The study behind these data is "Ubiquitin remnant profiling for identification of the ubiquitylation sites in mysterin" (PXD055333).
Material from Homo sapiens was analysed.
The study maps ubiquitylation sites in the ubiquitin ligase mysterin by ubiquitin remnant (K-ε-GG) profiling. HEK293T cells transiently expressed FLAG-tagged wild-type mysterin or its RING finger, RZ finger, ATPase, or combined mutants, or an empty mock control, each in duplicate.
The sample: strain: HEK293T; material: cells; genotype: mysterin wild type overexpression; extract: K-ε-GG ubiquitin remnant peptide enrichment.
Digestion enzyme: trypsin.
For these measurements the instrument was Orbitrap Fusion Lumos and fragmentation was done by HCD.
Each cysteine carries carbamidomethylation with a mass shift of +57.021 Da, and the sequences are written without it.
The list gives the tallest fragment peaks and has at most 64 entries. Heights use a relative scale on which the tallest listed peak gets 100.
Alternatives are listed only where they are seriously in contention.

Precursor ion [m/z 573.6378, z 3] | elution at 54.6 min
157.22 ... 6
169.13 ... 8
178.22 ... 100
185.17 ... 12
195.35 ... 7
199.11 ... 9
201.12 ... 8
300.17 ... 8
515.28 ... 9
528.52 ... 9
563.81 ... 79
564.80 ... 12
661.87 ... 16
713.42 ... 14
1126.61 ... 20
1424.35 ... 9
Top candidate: (pyro)-QSPTPVPTNK(gg)HFIR
Conf.: 0.60
Alternative assignments: none
Marked peaks: 515.28 y7^2; 563.81 y8^2; 661.87 y10^2; 1126.61 y8